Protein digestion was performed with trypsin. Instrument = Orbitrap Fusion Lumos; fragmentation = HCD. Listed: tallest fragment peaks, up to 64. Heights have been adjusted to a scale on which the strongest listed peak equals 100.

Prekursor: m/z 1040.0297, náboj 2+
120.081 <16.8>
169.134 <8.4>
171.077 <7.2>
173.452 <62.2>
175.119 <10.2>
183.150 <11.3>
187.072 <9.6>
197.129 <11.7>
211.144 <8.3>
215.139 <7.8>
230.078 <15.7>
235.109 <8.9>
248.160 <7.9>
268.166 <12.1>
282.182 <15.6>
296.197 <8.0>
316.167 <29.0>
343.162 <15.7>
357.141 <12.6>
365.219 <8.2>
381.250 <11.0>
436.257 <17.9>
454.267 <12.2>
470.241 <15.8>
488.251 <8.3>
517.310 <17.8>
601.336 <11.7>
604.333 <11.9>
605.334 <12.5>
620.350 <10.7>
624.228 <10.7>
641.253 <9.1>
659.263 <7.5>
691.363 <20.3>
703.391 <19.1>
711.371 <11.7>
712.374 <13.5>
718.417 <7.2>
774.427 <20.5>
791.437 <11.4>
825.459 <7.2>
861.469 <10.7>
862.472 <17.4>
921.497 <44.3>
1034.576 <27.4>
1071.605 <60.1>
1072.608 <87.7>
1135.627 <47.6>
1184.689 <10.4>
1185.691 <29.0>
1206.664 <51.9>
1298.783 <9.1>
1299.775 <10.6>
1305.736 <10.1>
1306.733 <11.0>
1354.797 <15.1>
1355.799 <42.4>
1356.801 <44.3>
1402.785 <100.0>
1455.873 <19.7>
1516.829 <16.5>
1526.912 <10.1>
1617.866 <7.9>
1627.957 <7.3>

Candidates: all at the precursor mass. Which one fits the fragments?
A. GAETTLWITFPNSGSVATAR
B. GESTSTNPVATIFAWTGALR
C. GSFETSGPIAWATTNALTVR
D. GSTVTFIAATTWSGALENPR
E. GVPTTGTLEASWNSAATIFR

Option B.

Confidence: secure, 99%
Identified fragments:
y13	1402.785
y11	1206.664
y10	1135.627
y8	921.497
y9	1034.576
y7	774.427
y6	703.391
y5	517.310
immonium F	120.081
y14	1516.829
b4-H2O	357.141
internal PVA	268.166
y12 isotope	1306.733
y1	175.119
y12	1305.736
b2	187.072
y15	1617.866
b7-H2O	659.263